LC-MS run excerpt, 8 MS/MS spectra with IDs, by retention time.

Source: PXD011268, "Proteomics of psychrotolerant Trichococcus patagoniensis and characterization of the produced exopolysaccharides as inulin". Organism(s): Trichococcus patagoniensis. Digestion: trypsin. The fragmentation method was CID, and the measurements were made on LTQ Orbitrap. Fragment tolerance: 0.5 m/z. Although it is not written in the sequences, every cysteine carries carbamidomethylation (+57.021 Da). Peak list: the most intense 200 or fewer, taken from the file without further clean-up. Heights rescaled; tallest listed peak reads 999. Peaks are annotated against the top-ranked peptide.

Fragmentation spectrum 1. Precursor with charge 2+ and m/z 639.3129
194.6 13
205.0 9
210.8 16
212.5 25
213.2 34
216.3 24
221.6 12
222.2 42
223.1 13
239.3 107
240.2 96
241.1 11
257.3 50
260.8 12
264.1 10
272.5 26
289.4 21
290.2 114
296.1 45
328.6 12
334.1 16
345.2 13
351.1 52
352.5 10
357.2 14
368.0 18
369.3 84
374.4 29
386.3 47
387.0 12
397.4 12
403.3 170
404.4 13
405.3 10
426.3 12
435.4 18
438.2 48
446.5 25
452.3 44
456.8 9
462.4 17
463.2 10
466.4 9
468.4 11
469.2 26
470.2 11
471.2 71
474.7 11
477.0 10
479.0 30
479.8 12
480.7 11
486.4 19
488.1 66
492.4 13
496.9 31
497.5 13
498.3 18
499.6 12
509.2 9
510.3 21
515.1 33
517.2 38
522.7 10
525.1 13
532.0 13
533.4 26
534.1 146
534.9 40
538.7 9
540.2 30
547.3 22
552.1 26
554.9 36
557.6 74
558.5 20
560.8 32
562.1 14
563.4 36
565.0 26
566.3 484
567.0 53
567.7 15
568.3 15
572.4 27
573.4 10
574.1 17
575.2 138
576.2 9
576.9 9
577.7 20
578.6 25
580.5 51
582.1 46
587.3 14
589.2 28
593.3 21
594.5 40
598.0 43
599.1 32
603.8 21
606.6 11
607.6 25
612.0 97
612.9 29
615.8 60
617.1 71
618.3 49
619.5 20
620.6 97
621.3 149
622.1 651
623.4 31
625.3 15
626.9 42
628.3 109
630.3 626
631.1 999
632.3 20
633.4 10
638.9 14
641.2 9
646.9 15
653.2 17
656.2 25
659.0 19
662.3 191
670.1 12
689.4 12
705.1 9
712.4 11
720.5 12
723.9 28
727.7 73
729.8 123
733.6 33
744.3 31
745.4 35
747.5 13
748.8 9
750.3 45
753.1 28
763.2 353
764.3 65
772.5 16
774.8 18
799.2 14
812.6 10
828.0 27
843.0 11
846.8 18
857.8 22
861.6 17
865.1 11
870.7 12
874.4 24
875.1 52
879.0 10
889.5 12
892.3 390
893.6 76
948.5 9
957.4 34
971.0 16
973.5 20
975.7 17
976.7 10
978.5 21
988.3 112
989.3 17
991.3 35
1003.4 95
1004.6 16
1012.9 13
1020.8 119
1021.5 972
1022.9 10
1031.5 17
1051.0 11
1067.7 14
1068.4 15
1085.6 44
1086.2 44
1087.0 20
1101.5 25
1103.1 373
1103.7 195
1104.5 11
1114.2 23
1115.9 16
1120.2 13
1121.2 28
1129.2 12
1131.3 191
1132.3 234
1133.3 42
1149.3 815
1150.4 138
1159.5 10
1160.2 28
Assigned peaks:
290.2 → y2 +DR
403.3 → y3 +L
534.1 → y4 +M
662.3 → y5 +Q
763.2 → y6 +T
892.3 → y7 +E
1021.5 → y8 +E
1149.3 → y9 +Q
575.2 → y9 2+
515.1 → b4
744.3 → b6 +TQ
988.3 → b8 +ML
517.2 → y4-NH3
874.4 → y7-H2O
1003.4 → y8-H2O
1131.3 → y9-H2O
1132.3 → y9-NH3
566.3 → y9-H2O 2+
239.3 → b2-H2O
369.3 → b3-NH3
630.3 → prec-H2O 2+
631.1 → prec-NH3 2+
404.4 → y3 isotope
534.9 → y4 isotope
764.3 → y6 isotope
989.3 → b8 isotope
1004.6 → y8-H2O isotope
1133.3 → y9-NH3 isotope
1150.4 → y9 isotope
Best candidate: KQEETQMLDR (0.99)
Species: Trichococcus patagoniensis
Residues the ladder does not order: D9-R10

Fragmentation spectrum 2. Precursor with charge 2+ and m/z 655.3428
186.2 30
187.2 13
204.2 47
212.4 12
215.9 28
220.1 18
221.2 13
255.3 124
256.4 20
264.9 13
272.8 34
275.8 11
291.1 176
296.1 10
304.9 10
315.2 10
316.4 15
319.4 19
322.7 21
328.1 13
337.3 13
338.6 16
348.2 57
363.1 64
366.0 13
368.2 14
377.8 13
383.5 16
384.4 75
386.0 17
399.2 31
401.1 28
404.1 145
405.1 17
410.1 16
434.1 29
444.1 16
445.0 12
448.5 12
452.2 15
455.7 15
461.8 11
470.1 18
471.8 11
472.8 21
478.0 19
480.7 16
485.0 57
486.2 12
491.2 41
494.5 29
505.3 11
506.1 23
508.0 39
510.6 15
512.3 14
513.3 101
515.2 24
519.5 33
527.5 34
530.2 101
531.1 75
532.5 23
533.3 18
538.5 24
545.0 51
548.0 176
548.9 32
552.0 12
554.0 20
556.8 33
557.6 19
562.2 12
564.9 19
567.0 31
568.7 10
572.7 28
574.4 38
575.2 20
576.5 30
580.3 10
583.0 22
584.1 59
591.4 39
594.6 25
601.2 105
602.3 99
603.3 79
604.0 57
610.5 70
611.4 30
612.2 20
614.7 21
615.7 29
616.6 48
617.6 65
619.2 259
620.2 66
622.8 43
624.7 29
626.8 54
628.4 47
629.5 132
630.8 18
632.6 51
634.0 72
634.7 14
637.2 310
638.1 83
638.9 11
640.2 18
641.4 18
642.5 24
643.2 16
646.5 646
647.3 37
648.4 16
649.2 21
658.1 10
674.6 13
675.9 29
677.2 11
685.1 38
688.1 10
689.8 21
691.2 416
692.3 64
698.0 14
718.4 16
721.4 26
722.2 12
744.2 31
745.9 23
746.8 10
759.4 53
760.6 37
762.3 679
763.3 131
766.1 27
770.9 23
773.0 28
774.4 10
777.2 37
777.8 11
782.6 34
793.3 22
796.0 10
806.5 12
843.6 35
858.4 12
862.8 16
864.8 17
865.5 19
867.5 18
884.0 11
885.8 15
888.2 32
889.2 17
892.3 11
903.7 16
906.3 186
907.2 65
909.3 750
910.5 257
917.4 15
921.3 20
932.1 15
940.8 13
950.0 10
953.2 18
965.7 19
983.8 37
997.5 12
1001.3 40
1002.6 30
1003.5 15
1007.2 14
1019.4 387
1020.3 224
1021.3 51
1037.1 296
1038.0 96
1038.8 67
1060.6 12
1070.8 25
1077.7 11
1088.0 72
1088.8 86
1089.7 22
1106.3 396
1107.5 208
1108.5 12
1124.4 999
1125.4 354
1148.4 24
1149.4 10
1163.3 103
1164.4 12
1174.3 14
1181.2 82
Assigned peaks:
291.1 → y3 +SGK
404.1 → y4 +I
691.2 → y7 +GTE
762.3 → y8 +A
909.3 → y9 +F
1124.4 → y11 +SQ
401.1 → b4
548.0 → b5 +F
619.2 → b6 +A
777.2 → b8 +GT
906.3 → b9 +E
1019.4 → b10 +I
1106.3 → b11 +S
1163.3 → b12 +G
744.2 → y8-H2O
530.2 → b5-H2O
601.2 → b6-H2O
888.2 → b9-H2O
1001.3 → b10-H2O
646.5 → prec-H2O 2+
405.1 → y4 isotope
548.9 → b5 isotope
620.2 → b6 isotope
692.3 → y7 isotope
763.3 → y8 isotope
907.2 → b9 isotope
910.5 → y9 isotope
1020.3 → b10 isotope
1107.5 → b11 isotope
1125.4 → y11 isotope
1164.4 → b12 isotope
Best candidate: GKSQFAGTEISGK (0.99)
Species: Trichococcus patagoniensis
Residues the ladder does not order: G1-K2, S3-Q4, G7-T8

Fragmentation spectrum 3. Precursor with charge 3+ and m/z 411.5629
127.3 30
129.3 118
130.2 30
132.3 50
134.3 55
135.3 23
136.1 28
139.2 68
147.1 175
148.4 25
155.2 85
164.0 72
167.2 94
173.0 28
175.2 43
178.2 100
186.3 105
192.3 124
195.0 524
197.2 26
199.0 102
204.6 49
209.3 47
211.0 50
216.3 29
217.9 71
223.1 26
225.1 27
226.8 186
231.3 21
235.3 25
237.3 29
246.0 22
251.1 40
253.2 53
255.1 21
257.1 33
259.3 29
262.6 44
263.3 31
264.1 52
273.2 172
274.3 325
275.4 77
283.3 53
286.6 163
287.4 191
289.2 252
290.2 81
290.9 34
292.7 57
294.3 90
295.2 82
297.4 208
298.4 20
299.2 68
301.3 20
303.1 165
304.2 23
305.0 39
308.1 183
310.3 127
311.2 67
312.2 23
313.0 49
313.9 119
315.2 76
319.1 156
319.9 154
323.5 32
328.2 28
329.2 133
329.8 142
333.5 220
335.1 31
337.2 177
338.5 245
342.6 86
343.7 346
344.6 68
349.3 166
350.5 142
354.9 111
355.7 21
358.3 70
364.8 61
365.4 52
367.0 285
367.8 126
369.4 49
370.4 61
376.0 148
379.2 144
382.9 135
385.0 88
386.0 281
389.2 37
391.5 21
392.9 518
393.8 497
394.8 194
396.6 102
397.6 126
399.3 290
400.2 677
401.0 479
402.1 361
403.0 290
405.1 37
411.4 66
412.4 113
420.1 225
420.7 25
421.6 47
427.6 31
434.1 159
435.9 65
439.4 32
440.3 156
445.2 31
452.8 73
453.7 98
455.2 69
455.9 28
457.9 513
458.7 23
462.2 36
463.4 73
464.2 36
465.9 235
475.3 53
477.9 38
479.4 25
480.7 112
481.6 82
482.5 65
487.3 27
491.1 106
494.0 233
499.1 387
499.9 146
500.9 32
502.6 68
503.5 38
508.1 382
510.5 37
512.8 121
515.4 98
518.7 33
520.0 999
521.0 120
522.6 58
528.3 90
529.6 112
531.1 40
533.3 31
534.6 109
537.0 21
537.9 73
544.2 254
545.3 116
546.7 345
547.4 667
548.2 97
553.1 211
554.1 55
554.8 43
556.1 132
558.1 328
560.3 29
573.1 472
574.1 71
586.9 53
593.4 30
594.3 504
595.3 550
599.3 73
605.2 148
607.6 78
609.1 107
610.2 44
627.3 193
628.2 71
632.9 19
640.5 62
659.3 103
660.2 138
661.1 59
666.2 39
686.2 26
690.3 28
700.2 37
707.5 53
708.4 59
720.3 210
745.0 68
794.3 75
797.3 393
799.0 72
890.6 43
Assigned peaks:
147.1 → y1 +K
319.1 → y3 +TA
434.1 → y4 +D
547.4 → y5 +L
274.3 → y5 2+
797.3 → y7 +HL
399.3 → y7 2+
520.0 → y9 2+ +IQ
392.9 → y10 3+ +H
195.0 → b2 +GH
308.1 → b3 +I
573.1 → b5 +QH
287.4 → b5 2+
686.2 → b6 +L
343.7 → b6 2+
400.2 → b7 2+ +L
457.9 → b8 2+ +D
508.1 → b9 2+ +T
548.2 → y5 isotope
574.1 → b5 isotope
Best candidate: GHIQHLLDTAK (0.99)
Species: Trichococcus patagoniensis
Residues the ladder does not order: none

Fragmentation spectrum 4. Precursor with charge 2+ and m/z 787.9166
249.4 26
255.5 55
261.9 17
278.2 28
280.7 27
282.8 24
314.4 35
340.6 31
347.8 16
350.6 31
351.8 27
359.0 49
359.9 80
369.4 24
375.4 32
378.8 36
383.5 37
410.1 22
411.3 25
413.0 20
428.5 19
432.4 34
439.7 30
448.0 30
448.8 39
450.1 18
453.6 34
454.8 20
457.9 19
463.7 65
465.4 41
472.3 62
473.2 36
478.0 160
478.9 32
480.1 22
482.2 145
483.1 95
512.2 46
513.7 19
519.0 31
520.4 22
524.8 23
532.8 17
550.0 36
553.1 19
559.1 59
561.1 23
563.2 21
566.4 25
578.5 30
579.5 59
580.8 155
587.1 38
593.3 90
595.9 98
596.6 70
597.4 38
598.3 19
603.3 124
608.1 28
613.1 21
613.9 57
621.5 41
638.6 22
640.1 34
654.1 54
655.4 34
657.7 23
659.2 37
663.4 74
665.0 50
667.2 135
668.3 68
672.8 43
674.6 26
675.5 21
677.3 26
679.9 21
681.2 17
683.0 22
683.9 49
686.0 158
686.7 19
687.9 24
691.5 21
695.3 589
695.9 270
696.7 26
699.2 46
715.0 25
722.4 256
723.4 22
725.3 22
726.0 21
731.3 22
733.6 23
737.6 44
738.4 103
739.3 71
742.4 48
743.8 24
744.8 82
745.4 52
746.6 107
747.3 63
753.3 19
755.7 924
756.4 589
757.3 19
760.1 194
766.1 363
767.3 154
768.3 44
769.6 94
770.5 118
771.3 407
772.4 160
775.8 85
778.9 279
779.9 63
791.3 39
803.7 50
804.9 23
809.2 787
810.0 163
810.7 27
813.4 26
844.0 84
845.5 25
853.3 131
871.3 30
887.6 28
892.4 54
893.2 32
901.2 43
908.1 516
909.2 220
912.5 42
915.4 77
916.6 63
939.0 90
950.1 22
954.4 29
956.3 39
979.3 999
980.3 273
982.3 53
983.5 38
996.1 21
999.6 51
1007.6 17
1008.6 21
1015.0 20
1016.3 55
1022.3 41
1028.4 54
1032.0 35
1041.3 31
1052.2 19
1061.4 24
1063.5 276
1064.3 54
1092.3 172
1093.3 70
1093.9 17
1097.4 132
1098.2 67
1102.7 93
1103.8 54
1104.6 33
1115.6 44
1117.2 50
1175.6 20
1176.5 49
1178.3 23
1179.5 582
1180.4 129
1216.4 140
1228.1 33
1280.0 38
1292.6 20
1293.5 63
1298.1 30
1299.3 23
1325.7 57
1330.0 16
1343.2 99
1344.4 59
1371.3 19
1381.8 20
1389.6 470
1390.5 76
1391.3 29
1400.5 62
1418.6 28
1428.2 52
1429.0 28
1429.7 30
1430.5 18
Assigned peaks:
478.0 → y4
593.3 → y5 +D
722.4 → y6 +E
809.2 → y7 +S
908.1 → y8 +V
979.3 → y9 +A
1092.3 → y10 +I
1179.5 → y11 +S
1389.6 → y13 +PL
695.3 → y13 2+
667.2 → b7
766.1 → b8 +V
853.3 → b9 +S
1097.4 → b11 +ED
1400.5 → b14 +M[Oxidation]VG
778.9 → prec-H2O 2+
478.9 → y4 isotope
668.3 → b7 isotope
723.4 → y6 isotope
767.3 → b8 isotope
810.0 → y7 isotope
909.2 → y8 isotope
980.3 → y9 isotope
1093.3 → y10 isotope
1098.2 → b11 isotope
1180.4 → y11 isotope
1390.5 → y13 isotope
Best candidate: GKPLSIAVSEDM[Oxidation]VGR (0.99)
Species: Trichococcus patagoniensis
Residues the ladder does not order: G1-K2, P3-L4, M12-G14

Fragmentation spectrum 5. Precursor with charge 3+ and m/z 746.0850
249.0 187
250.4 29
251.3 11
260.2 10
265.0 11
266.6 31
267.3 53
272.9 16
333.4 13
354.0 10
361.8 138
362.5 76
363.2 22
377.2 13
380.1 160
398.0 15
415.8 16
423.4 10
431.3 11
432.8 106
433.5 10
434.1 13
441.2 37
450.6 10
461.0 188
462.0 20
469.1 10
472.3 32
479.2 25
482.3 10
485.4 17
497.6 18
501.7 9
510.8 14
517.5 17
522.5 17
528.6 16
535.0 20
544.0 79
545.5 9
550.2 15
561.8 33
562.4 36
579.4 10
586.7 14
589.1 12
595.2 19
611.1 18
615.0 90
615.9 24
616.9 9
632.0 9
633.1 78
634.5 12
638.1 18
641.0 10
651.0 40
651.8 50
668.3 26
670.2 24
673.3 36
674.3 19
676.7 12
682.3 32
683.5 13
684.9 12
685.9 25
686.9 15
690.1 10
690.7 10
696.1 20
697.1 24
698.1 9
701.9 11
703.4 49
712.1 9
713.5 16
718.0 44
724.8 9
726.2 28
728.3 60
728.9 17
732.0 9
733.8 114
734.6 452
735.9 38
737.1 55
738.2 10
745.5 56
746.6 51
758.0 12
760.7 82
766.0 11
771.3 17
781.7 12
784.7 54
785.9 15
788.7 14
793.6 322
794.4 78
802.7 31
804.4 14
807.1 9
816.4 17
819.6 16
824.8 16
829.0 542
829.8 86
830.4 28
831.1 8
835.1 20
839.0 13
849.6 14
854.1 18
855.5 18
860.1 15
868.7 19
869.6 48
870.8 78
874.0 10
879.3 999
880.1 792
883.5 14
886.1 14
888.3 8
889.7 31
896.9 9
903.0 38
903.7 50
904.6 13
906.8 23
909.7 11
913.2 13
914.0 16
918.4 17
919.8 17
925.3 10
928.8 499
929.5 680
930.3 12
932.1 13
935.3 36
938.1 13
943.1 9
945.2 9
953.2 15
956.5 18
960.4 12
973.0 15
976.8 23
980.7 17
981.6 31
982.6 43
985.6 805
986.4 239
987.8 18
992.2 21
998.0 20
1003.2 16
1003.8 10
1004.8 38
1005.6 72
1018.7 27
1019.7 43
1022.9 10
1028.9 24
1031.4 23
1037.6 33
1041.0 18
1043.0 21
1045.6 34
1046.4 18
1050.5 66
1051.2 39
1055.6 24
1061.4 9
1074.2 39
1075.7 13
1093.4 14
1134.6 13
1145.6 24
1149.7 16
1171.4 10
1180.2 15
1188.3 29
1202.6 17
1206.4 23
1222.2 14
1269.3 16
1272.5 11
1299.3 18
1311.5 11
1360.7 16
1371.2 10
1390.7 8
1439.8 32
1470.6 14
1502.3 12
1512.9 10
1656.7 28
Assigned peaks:
793.6 → y15 2+
829.0 → y16 2+ +A
879.3 → y17 2+ +T
929.5 → y18 2+ +V
985.6 → y19 2+ +L
267.3 → b2 +EH
380.1 → b3 +L
479.2 → b4 +V
1005.6 → b10
760.7 → b15 2+
981.6 → b19 2+
249.0 → b2-H2O
Best candidate: EHLVTAPVGTSLKDAESILQK (0.99)
Species: Trichococcus patagoniensis
Residues the ladder does not order: E1-H2, P7-T10, S11-A15, E16-L19, Q20-K21

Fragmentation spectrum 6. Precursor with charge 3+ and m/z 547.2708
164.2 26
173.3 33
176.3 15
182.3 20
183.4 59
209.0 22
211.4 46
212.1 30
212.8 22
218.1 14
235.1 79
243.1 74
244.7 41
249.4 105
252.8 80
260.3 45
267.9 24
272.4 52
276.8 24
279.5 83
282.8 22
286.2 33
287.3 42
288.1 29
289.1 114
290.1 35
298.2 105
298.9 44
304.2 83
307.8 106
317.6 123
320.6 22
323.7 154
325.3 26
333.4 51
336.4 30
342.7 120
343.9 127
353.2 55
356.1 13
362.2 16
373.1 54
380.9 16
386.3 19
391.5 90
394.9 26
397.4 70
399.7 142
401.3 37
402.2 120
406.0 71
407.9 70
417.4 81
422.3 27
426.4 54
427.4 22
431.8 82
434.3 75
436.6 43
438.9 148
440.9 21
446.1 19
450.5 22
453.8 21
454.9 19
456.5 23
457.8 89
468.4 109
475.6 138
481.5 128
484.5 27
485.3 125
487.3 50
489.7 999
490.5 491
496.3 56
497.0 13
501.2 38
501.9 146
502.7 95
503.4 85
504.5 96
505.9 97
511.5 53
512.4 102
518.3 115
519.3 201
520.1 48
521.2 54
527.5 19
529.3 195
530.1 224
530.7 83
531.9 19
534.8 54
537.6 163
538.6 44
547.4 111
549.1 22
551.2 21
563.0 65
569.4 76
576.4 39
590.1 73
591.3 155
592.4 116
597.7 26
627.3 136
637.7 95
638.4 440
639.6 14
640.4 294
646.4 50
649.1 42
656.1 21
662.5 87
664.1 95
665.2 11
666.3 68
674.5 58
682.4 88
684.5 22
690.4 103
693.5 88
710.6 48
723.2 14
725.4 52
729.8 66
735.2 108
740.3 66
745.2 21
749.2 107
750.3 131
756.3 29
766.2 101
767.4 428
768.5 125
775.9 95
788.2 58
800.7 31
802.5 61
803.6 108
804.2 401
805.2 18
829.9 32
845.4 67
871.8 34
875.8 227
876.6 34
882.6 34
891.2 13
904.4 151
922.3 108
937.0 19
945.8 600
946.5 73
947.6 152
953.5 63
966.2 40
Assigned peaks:
682.4 → y12 2+
666.3 → b5
767.4 → b6 +T
953.5 → b8 +DA
638.4 → a5
768.5 → b6 isotope
Best candidate: YLFELTDATQDAPR (0.90)
Species: Trichococcus patagoniensis
Residues the ladder does not order: Y1-L2, F3-L5, D7-A8, T9-R14

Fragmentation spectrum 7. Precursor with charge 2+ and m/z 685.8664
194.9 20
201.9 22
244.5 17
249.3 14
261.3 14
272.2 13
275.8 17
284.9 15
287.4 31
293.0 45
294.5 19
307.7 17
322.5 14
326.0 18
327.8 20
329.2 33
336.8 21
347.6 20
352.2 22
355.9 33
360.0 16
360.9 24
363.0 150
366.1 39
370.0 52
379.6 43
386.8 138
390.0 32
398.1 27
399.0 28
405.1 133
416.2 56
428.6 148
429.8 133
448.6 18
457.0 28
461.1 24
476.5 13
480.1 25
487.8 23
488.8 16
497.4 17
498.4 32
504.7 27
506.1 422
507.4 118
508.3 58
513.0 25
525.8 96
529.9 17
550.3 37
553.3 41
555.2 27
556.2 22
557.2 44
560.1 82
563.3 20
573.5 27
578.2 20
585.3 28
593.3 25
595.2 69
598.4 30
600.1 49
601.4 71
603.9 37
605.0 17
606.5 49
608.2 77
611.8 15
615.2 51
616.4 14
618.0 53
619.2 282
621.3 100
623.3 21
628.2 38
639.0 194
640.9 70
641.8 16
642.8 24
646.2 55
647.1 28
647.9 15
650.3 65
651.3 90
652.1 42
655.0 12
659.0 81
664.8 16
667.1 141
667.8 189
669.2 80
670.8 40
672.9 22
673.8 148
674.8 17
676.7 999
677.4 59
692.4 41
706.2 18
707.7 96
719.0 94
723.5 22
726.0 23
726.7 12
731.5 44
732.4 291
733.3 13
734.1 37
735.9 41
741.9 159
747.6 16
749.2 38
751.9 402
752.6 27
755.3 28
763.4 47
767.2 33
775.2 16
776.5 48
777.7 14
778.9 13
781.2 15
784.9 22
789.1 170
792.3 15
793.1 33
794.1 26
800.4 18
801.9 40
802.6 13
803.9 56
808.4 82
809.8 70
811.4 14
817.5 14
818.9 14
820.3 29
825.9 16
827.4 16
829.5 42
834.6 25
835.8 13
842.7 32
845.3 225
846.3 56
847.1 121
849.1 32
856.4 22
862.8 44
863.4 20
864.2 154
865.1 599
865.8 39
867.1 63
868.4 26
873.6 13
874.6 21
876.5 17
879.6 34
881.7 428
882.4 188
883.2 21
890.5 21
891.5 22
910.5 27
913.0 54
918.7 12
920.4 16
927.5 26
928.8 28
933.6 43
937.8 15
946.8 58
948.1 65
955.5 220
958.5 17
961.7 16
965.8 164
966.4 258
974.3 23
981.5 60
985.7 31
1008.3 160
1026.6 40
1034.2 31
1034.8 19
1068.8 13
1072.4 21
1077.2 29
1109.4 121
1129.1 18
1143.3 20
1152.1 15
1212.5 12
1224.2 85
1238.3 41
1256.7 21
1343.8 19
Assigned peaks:
405.1 → y3 +EEK
506.1 → y4 +T
619.2 → y5 +L
732.4 → y6 +L
845.3 → y7 +I
1008.3 → y8 +Y
1109.4 → y9 +T
363.0 → b4
525.8 → b5 +Y
639.0 → b6 +I
865.1 → b8 +LL
966.4 → b9 +T
734.1 → b7-H2O
676.7 → prec-H2O 2+
733.3 → y6 isotope
846.3 → y7 isotope
Best candidate: GGFTYILLTEEK (0.99)
Species: Trichococcus patagoniensis
Residues the ladder does not order: G1-F3, E10-K12

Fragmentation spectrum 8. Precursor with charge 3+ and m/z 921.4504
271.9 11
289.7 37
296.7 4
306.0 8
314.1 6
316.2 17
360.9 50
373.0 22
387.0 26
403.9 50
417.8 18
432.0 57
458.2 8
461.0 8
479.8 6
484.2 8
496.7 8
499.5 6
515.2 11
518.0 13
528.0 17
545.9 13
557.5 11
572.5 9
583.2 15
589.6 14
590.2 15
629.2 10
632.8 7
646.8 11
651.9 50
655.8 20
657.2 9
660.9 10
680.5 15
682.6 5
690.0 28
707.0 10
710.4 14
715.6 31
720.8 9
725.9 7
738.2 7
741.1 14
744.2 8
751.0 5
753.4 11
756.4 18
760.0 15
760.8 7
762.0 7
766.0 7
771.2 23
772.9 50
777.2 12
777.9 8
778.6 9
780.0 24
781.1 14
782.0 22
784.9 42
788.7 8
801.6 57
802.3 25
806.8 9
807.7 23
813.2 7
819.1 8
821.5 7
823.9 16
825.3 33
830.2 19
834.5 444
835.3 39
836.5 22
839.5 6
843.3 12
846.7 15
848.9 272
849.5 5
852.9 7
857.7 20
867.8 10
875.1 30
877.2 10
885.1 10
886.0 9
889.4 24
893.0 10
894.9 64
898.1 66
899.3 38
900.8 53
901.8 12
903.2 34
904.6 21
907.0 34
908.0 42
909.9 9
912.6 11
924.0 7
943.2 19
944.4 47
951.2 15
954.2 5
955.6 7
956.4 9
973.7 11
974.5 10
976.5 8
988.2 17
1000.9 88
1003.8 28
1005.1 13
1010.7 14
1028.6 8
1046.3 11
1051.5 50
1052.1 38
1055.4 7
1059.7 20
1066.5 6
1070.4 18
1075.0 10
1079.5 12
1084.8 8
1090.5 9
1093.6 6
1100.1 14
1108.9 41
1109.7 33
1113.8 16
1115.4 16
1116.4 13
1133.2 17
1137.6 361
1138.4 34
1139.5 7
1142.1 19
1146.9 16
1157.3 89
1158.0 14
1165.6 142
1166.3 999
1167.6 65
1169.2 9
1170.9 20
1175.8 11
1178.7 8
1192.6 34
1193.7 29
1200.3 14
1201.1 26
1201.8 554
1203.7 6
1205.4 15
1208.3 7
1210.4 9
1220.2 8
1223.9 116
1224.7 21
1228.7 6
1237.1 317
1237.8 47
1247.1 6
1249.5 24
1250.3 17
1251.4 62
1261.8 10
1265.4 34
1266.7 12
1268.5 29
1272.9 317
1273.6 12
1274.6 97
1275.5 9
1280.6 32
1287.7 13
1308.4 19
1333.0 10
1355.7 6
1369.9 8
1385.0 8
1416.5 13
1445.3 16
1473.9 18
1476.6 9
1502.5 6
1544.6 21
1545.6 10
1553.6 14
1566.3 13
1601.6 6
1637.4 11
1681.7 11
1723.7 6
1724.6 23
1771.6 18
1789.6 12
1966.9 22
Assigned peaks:
715.6 → y12 2+
1544.6 → y13 +D
772.9 → y13 2+
894.9 → y15 2+ +ED
944.4 → y16 2+ +V
1000.9 → y17 2+ +L
1051.5 → y18 2+ +T
1137.6 → y20 2+ +GD
1166.3 → y21 2+ +G
1201.8 → y22 2+ +A
1237.1 → y23 2+ +A
1272.9 → y24 2+ +A
848.9 → y24 3+
432.0 → b5
907.0 → b18 2+
1157.3 → y21-H2O 2+
1192.6 → y22-H2O 2+
1545.6 → y13 isotope
Best candidate: AFAAAGGDTLVEDDANFFDKVKDAFK (0.99)
Species: Trichococcus patagoniensis
Residues the ladder does not order: A1-F2, G7-D8, E12-D13, A15-F18, D19-K26